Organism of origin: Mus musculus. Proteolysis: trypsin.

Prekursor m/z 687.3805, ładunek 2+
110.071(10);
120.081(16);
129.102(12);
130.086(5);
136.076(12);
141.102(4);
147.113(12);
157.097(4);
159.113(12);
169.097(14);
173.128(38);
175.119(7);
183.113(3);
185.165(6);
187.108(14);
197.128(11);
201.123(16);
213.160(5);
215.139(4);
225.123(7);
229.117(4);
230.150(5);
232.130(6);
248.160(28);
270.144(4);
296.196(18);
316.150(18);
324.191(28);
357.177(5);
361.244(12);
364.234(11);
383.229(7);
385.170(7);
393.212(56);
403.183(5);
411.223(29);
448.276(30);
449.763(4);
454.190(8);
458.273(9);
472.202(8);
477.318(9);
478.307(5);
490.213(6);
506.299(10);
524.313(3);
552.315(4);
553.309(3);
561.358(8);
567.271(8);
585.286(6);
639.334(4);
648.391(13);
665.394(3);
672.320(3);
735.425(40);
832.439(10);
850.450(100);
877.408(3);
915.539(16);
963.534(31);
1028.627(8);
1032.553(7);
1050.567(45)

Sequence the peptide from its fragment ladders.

A precursor at m/z 687.3805 with charge 2+ means a neutral mass of 1372.746 Da.

From the C-terminus, the y series, with water plus one proton (19.018) as its origin:
y1 147.113: +128.095 = K
y2 248.160: +101.047 = T
y3 361.244: +113.084 = L/I
y4 448.276: +87.032 = S
y5 561.358: +113.082 = L/I
y6 648.391: +87.033 = S
y7 735.425: +87.034 = S
y8 850.450: +115.025 = D
y9 963.534: +113.084 = L/I
y10 1050.567: +87.033 = S
Remainder from the last y ion to MH+: 323.19 = a stretch that the mass alone does not identify

b series, read from the N-terminus, beginning at a proton (1.007):
b(n) 225.123: +224.116 = a stretch that the mass alone does not identify
b(n) 324.191: +99.068 = V
b(n) 411.223: +87.032 = S
b(n) 639.334: +228.111 = a gap that may be D + L/I, or E + V, or M + P (this step gives no order)

Result: (224.116 Da)VSLDSSLSLTK, incomplete where a mass is shown. Leu and Ile weigh the same, so both are written L.

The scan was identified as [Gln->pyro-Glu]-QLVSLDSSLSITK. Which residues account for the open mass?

[Gln->pyro-Glu]-QL weighs 224.116, for the gap of 224.116.
Peptide mass: 1372.745 Da (calculated).

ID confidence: very strong
Peaks accounted for: 129.102 y1-H2O, 130.086 y1-NH3, 147.113 y1, 159.113 internal VS-CO, 169.097 internal VS-H2O, 173.128 internal SL-CO, 183.113 internal SL-H2O, 185.165 internal LV-CO, 187.108 internal VS, 197.128 a2, 201.123 internal SL, 213.160 internal LV, 215.139 internal IT, 225.123 b2, 229.117 internal LD, 230.150 y2-H2O, 248.160 y2, 296.196 a3, 316.150 internal SLD, 324.191 b3, 361.244 y3, 383.229 a4, 393.212 b4-H2O, 403.183 internal SLDS, 411.223 b4, 448.276 y4, 506.299 b5-H2O, 561.358 y5, 639.334 b6, 648.391 y6, 735.425 y7, 832.439 y8-H2O, 850.450 y8, 963.534 y9, 1032.553 y10-H2O, 1050.567 y10